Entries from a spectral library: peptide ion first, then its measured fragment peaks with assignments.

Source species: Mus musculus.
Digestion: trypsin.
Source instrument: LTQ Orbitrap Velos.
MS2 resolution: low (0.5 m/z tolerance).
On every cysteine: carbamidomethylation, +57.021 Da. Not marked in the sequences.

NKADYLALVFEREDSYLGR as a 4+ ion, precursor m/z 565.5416
[
232.03|1.66
339.32|1.55
345.17|6.01 y3
353.37|2.94
379.95|1.77
388.60|7.72 b7(2+)
389.29|3.28
424.71|2.27
431.24|3.43
436.53|1.86
445.29|23.90 b8(2+)
446.20|2.07
451.51|2.77
457.63|5.83
474.47|2.45
480.56|1.78
489.32|5.15
489.94|1.95
494.92|63.18 b9(2+)
495.64|12.04
498.34|5.06
508.28|2.58 y4
512.99|3.32
517.55|1.76
519.12|8.54 y13(3+)
547.23|1.63
548.13|1.73
553.85|12.84 y9-H2O(2+)
554.80|3.20
584.76|8.74 b15(3+)
592.12|3.73 b5
595.29|3.20 y5
623.62|3.49
627.39|28.88 y10-H2O(2+)
628.29|3.88
633.17|18.01 b11(2+) or b16-H2O(3+)
636.38|100.00 y10(2+)
637.17|14.51
637.78|1.88
639.11|3.66
670.73|2.61
676.89|26.76 y11-H2O(2+) or b17(3+)
677.76|4.13
685.92|51.27 y11(2+)
686.73|9.03
699.37|1.76
705.22|5.72 b6
706.30|3.17 b6+i
710.15|1.57
710.99|2.20 b12(2+)
733.48|5.40
742.45|19.25 y12(2+)
743.25|3.44
768.95|4.37
776.13|15.65 b7
777.45|13.62
778.37|9.20
832.92|2.05 b14(2+)
867.56|3.05
876.52|4.23 b15(2+)
889.31|10.05 b8
890.28|5.04 b8+i
958.11|3.75 b16(2+)
988.36|1.59
]
Confidence: very high, 99%

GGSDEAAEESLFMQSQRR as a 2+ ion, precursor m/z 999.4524
[
529.30|4.52 y4-NH3
568.00|1.77
576.85|13.34 y9(2+)
632.47|3.61
641.39|18.36 y10(2+)
642.18|2.22
657.22|5.15 y5-NH3
699.23|1.87 b8-H2O
705.87|2.28 y11(2+)
741.26|2.43
768.09|2.32
776.96|33.18 y13(2+)
777.75|5.48
788.29|8.19 y6-NH3
789.36|2.63 y6-NH3+i
823.56|2.43
832.49|26.64 y14-H2O(2+)
833.30|5.91
841.49|100.00 y14(2+)
842.27|17.11
846.23|3.02 b9
889.98|3.50
890.89|2.65
892.34|2.13
899.03|5.62 y15(2+)
933.39|4.20 b10
934.33|1.69
935.28|11.53 y7-NH3
936.33|5.67 y7-NH3+i
942.15|4.38
942.95|4.28
945.47|1.89
946.36|1.67
966.92|1.62
972.72|1.68
975.49|6.35
976.42|2.48
978.34|4.61
979.33|1.89
981.57|14.70
982.39|12.81
984.44|4.06
990.47|15.97 precursor-H2O(2+)
991.34|2.07
1048.34|3.06
1049.35|2.67
1135.34|8.51
1136.39|3.89
1152.42|5.95
1153.40|2.62
1264.37|6.03
1265.33|3.89
1281.33|1.95
1282.47|1.68
1393.37|5.31
1394.52|4.23
1464.44|4.73
1465.47|2.88
1535.52|1.63
1823.46|4.46
1824.45|3.62
1825.55|1.90
1841.54|2.98
1842.50|2.39
]
Confidence: very high, 99%